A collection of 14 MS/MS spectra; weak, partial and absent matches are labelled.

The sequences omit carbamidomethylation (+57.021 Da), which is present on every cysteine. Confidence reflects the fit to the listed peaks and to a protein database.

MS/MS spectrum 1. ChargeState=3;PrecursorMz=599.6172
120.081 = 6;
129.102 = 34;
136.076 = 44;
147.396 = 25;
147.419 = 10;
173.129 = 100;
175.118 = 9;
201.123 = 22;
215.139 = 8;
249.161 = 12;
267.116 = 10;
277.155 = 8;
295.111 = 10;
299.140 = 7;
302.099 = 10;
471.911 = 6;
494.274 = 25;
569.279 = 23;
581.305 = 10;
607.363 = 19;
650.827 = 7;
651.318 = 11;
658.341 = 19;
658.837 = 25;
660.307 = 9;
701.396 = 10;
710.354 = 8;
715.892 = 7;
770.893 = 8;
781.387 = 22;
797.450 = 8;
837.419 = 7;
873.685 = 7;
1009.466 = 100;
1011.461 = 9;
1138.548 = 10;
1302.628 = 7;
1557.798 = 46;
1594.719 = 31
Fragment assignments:
120.081 → imm F
136.076 → imm Y
173.129 → a2
175.118 → y1
201.123 → b2
215.139 → int IT
267.116 → int MY-28
295.111 → int MY
494.274 → y4
569.279 → y10(2+)
607.363 → y5
837.419 → y7
1009.466 → y9
1594.719 → y13
Rank 1: SIMYYKGDDDITFAR as its M+2 isotope
Certainty: confident
Bonds covered: 7 of 14
Organism: Trichoplusia ni
Precursor neutral mass: 1795.830 Da (M+2 peak)
Residues whose order the peaks leave open: S1-I2, M3-Y5, G7-D8, T12-A14

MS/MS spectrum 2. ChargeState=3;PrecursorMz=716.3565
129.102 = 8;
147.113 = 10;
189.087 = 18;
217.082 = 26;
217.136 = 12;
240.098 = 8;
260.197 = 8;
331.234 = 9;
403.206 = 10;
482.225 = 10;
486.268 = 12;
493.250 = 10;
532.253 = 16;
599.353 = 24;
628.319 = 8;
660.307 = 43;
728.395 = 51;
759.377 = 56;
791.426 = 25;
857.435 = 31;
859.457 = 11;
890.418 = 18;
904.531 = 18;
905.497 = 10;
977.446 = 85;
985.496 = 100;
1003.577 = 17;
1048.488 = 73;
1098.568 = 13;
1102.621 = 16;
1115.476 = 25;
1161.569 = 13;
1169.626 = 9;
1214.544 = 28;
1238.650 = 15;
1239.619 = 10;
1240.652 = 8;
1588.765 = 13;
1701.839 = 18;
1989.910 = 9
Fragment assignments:
403.206 → y3
486.268 → b4
493.250 → b8(2+)
532.253 → y4
599.353 → b5
660.307 → y5
728.395 → b6
759.377 → y6
857.435 → b7
890.418 → y7
977.446 → y8
985.496 → b8
1048.488 → y9
1161.569 → y10
1169.626 → b10
1238.650 → b11-18
1239.619 → b11-17
Rank 1: RVTELEEQLASMVQENNR as its M+1 isotope
Certainty: confident
Bonds covered: 12 of 17
Organism: Trichoplusia ni
Precursor neutral mass: 2146.048 Da (M+1 peak)
Residues whose order the peaks leave open: R1-E4, N16-R18

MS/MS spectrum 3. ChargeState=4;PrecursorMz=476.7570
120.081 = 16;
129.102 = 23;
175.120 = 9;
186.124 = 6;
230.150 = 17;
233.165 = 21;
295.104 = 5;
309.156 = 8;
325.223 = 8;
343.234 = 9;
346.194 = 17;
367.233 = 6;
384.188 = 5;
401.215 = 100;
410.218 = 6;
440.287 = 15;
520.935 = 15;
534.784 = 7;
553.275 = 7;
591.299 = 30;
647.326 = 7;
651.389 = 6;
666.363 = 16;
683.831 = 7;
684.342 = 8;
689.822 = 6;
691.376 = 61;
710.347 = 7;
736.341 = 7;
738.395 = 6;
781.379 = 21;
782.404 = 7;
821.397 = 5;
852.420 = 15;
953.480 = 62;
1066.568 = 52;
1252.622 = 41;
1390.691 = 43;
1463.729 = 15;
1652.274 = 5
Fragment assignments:
175.120 → y1
230.150 → b2
309.156 → int PPN
325.223 → b3-18
343.234 → b3
384.188 → y3-17
401.215 → y3
410.218 → b8-18(2+)
440.287 → b4
520.935 → y14(3+)
591.299 → y10(2+)
651.389 → b6
683.831 → y12(2+)
710.347 → y6
953.480 → y8
1066.568 → y9
1252.622 → y11
1463.729 → y13
Rank 1: TKLPPNADLSRPPDPER as its M+1 isotope
Certainty: confident
Bonds covered: 11 of 16
Precursor neutral mass: 1902.999 Da (M+1 peak)
Residues whose order the peaks leave open: T1-K2, S10-R11, P12-D14, P15-E16

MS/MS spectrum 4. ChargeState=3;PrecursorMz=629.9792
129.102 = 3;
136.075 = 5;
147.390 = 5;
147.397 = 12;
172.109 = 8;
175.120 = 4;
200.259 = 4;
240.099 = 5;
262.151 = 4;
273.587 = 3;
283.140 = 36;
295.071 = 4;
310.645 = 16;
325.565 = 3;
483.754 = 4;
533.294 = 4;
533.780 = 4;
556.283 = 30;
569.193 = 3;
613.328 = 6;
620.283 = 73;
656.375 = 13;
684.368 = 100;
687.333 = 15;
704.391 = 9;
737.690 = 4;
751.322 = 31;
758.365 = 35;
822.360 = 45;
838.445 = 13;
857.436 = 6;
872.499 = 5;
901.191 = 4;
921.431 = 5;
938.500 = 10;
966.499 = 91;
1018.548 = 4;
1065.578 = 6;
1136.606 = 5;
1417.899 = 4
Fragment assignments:
175.120 → y1
262.151 → y2
283.140 → int PGQ
310.645 → y5(2+)
483.754 → b9(2+)
533.294 → b10(2+)
556.283 → y5-64
613.328 → b5
620.283 → y5
656.375 → a6
684.368 → b6
751.322 → y6
758.365 → y7-64
822.360 → y7
838.445 → b8
857.436 → y8-64
921.431 → y8
938.500 → a9
966.499 → b9
1065.578 → b10
1136.606 → b11
Rank 1: DRVELAPGQVAMPNM[Oxidation]SR as its M+1 isotope
Certainty: fairly confident
Alternatives: DRVELAPGQVAMP[Oxidation]NMSR as its M+1 isotope - doubtful
Bonds covered: 9 of 16
Precursor neutral mass: 1886.916 Da (M+1 peak)
Residues whose order the peaks leave open: D1-L5, P7-G8, P13-M15

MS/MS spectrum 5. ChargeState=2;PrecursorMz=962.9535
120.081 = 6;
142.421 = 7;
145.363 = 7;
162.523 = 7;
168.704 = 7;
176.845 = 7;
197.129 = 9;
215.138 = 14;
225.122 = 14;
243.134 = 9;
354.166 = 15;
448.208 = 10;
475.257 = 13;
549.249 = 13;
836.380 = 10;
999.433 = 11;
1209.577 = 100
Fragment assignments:
215.138 → a2
225.122 → b2-18
243.134 → b2
354.166 → b3-18
448.208 → y4
475.257 → int PLYT
549.249 → y5
836.380 → y7
999.433 → y8
1209.577 → y10
Rank 1: ELEACLPLYTWTN[Deamidated]DAK
Certainty: fairly confident
Bonds covered: 6 of 15
Organism: Trichoplusia ni
Precursor neutral mass: 1923.892 Da
Residues whose order the peaks leave open: E1-L2, E3-L6, P7-L8, T10-W11, N13-K16

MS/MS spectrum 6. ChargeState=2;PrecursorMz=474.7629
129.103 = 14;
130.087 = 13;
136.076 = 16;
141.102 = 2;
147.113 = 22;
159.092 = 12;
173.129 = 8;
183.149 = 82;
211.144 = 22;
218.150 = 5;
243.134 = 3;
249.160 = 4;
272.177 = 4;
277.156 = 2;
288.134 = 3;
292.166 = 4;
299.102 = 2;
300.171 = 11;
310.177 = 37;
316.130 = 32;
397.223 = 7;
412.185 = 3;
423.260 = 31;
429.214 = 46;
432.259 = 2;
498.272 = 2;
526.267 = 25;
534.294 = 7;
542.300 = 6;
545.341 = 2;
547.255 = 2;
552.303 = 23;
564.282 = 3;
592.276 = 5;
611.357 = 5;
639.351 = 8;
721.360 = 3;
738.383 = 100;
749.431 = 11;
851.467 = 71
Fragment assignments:
129.103 → y1-18
130.087 → y1-17
136.076 → imm Y
147.113 → y1
159.092 → imm W
183.149 → a2
211.144 → b2
243.134 → int EL
249.160 → int LY-28
272.177 → int LW-28
277.156 → int LY
288.134 → int WE-28
292.166 → y2-18
300.171 → int LW
310.177 → y2
316.130 → int WE
397.223 → b3
423.260 → y3
429.214 → int LWE
498.272 → a4
526.267 → b4
534.294 → y4-18
542.300 → int LWEL
552.303 → y4
592.276 → int WELY
611.357 → a5
639.351 → b5
721.360 → y5-17
738.383 → y5
851.467 → y6
Rank 1: PLWELYK
Certainty: confident
Bonds covered: 6 of 6
Organism: Trichoplusia ni
Precursor neutral mass: 947.511 Da
Residues whose order the peaks leave open: none

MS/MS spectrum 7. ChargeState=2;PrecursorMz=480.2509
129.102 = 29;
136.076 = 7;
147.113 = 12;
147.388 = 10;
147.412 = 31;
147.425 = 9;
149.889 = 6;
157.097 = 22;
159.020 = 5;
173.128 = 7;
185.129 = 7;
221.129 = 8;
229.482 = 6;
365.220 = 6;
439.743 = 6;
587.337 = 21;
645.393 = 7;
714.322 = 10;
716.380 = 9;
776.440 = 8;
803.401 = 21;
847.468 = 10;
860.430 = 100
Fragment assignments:
129.102 → a2
147.113 → y1
157.097 → b2
587.337 → y5
714.322 → b7
716.380 → y6
803.401 → y7
860.430 → y8
Rank 1: VGSEGFHVK
Certainty: confident
Bonds covered: 6 of 8
Organism: Trichoplusia ni
Precursor neutral mass: 958.487 Da
Peptide ends: one end was not made by the enzyme
Residues whose order the peaks leave open: G5-H7

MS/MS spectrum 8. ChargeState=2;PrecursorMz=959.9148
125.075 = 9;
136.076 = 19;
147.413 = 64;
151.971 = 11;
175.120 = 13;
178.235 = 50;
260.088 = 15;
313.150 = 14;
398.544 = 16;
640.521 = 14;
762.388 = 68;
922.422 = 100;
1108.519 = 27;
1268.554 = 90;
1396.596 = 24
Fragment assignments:
136.076 → imm Y
175.120 → y1
260.088 → b3
313.150 → int PQS
762.388 → y6
922.422 → y7
1108.519 → y9
1268.554 → y10
1396.596 → y11
Rank 1: GDSVYQCSVCPQSFQR as its M+1 isotope
Certainty: fairly confident
Bonds covered: 7 of 15
Organism: Trichoplusia ni
Precursor neutral mass: 1917.815 Da (M+1 peak)
Residues whose order the peaks leave open: G1-S3, V4-Y5, S8-V9, P11-Q15

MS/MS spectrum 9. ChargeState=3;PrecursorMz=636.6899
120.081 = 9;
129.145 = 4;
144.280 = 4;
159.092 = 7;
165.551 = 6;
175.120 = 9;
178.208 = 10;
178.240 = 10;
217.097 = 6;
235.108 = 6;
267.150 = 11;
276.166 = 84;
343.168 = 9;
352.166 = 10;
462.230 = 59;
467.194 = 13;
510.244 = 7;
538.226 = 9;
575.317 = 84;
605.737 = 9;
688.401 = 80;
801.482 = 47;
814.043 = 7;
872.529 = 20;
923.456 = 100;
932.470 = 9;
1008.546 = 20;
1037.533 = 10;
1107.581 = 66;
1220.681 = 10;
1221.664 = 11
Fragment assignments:
175.120 → y1
276.166 → y2
462.230 → y4
575.317 → y5
688.401 → y6
801.482 → y7
872.529 → y8
923.456 → b9
1107.581 → b11
1220.681 → b12
Rank 1: ISALTHANN[Deamidated]IALIIADTR
Certainty: tentative
Alternatives: ISALTHAN[Deamidated]NIALIIADTR - doubtful
Organism: Trichoplusia ni
Precursor neutral mass: 1907.048 Da

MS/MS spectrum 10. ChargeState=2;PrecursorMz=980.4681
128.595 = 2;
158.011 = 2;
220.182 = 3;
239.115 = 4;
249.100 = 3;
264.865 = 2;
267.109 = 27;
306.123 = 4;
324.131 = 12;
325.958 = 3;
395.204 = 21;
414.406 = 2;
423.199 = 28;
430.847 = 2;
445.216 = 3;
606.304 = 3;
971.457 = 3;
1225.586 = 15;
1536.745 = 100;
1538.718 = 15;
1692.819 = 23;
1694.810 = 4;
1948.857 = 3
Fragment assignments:
239.115 → a2
249.100 → b2-18
267.109 → b2
306.123 → b3-18
324.131 → b3
395.204 → a4
423.199 → b4
445.216 → y3-17
606.304 → y5
971.457 → parent-17(2+)
1225.586 → y10
1536.745 → y13
1692.819 → y15
Rank 1: HEGVPVDEEVVYGSWTR as its M+1 isotope
Certainty: fairly confident
Bonds covered: 5 of 16
Precursor neutral mass: 1958.922 Da (M+1 peak)
Residues whose order the peaks leave open: H1-E2, P5-D7, E8-Y12, G13-R17

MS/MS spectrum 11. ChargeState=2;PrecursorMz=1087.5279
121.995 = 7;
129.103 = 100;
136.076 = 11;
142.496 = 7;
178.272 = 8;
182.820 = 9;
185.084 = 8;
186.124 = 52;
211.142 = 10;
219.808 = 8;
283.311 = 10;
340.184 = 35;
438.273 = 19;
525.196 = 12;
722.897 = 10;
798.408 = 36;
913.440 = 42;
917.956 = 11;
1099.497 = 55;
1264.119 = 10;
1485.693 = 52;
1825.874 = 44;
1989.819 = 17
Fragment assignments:
129.103 → y1-18
136.076 → imm Y
438.273 → y3
798.408 → y7
913.440 → y8
1099.497 → y10
1485.693 → y13
Rank 1: YGKPLESWIADDTSGDYKK as its M+1 isotope
Certainty: fairly confident
Bonds covered: 5 of 18
Precursor neutral mass: 2173.041 Da (M+1 peak)
Residues whose order the peaks leave open: Y1-E6, S7-I9, A10-D11, T13-D16, Y17-K19

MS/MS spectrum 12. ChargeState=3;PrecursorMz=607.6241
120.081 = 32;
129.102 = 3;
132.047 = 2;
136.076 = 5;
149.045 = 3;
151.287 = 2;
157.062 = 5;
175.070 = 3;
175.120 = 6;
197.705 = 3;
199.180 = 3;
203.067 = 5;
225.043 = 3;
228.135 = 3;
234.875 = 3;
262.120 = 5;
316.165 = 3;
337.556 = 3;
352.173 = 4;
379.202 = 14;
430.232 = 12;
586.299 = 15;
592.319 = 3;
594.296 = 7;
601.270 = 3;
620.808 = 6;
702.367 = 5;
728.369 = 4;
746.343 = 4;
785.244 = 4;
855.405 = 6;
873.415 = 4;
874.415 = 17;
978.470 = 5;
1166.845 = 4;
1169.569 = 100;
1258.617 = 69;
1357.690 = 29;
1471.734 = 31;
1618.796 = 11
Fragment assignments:
120.081 → imm F
175.070 → a2
175.120 → y1
203.067 → b2
262.120 → int FN
316.165 → int W[Oxidation]L
379.202 → y6(2+)
594.296 → y9(2+)
620.808 → y10-18(2+)
855.405 → y7-17
1169.569 → y9-18
1258.617 → y10
1357.690 → y11
1471.734 → y12
1618.796 → y13
Rank 1: SDFNVAW[Oxidation]LDAERPER
Certainty: leaning
Precursor neutral mass: 1819.850 Da

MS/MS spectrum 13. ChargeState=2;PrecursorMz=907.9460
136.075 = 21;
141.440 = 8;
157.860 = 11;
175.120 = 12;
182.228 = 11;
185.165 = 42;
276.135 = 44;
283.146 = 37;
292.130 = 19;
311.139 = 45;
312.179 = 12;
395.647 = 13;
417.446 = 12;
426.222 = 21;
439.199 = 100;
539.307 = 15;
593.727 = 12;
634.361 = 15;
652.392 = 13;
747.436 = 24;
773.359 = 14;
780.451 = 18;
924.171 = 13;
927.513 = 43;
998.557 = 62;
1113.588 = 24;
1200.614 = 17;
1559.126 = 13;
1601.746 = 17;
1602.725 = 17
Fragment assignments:
175.120 → y1
185.165 → a2
276.135 → int FQ
312.179 → y2
426.222 → y3
539.307 → y4
652.392 → y5
780.451 → y6
927.513 → y7
998.557 → y8
1113.588 → y9
1200.614 → y10
1601.746 → y14
Rank 1: LVDGDNSDAFQLINHR as its M+1 isotope
Certainty: confident
Bonds covered: 11 of 15
Organism: Trichoplusia ni
Precursor neutral mass: 1813.877 Da (M+1 peak)
Residues whose order the peaks leave open: L1-V2, D3-N6

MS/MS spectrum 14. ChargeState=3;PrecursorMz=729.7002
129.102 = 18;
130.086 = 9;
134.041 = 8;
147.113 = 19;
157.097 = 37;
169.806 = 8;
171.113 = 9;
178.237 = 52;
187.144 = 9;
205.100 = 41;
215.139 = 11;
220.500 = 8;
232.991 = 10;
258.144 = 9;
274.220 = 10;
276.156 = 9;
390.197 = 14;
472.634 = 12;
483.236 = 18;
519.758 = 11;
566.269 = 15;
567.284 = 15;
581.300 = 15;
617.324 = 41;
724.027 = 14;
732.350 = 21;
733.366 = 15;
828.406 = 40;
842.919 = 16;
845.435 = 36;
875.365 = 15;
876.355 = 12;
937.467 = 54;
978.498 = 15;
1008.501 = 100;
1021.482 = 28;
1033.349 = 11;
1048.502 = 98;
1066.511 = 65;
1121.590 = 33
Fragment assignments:
129.102 → y1-18
130.086 → y1-17
147.113 → y1
187.144 → int TI-28
205.100 → a2
215.139 → int TI
258.144 → y2-18
276.156 → y2
390.197 → y3
483.236 → b8(2+)
581.300 → b10-18(2+)
617.324 → y5
724.027 → parent-17(3+)
732.350 → y6
828.406 → b7
842.919 → b14(2+)
845.435 → y7
1008.501 → y8
1048.502 → b9-18
1066.511 → b9
1121.590 → y9
Rank 1: TMDIRPNHTIYIN[Deamidated]NLNEK
Certainty: fairly confident
Alternatives: TMDIRPNHTIYINN[Deamidated]LNEK - doubtful
Bonds covered: 11 of 17
Precursor neutral mass: 2186.079 Da
Residues whose order the peaks leave open: T1-N7

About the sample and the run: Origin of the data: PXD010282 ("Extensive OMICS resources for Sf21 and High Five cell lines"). The study covers Spodoptera frugiperda and Trichoplusia ni. Digest: trypsin. Where isotope peaks gave a fragment's charge, it was converted to its singly charged m/z.